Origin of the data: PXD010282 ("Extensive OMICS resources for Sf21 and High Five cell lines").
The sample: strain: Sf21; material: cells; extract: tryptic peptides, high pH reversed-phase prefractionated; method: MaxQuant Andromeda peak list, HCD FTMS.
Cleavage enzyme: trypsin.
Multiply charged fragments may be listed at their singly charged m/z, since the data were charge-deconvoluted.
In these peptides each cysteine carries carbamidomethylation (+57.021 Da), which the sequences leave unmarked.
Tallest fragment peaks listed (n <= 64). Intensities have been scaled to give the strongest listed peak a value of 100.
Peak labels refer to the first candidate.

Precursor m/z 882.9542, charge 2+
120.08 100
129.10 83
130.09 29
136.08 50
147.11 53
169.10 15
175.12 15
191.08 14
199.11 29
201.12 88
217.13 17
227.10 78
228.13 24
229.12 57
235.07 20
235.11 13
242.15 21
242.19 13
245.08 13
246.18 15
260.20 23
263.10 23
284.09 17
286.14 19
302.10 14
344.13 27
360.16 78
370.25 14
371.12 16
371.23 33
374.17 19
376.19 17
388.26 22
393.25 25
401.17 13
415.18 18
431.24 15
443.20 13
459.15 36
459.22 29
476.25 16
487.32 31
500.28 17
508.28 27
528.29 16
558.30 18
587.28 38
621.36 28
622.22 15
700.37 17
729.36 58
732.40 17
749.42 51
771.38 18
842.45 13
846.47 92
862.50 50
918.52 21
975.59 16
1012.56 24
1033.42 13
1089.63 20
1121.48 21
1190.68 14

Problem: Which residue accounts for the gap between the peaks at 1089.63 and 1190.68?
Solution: Gap of 101.05 observed, consistent with residue mass 101.05 for threonine (T).

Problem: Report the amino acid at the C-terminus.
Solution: The residue is lysine (K).

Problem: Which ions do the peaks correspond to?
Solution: 147.11 -> y1 +K, 246.18 -> y2 +V, 393.25 -> y3 +F, 508.28 -> y4 +D, 621.36 -> y5 +L, 749.42 -> y6 +Q, 862.50 -> y7 +I, 975.59 -> y8 +I, 1089.63 -> y9 +N, 1190.68 -> y10 +T, 229.12 -> b2 +VE, 286.14 -> b3 +G, 401.17 -> b4 +D, 129.10 -> y1-H2O, 130.09 -> y1-NH3, 732.40 -> y6-NH3, 201.12 -> a2, 284.09 -> int(EGD-H2O), 302.10 -> int(EGD), 376.19 -> int(LDF), 120.08 -> imm(F)

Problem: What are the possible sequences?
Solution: VEGDSSTNIIQLDFVK (high)

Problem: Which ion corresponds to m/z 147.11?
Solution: m/z 147.11 is y1: the last residue (K), charge 1+.

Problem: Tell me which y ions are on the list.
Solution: y1, y2, y3, y4, y5, y6, y7, y8, y9 and y10.

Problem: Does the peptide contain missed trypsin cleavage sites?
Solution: It has none.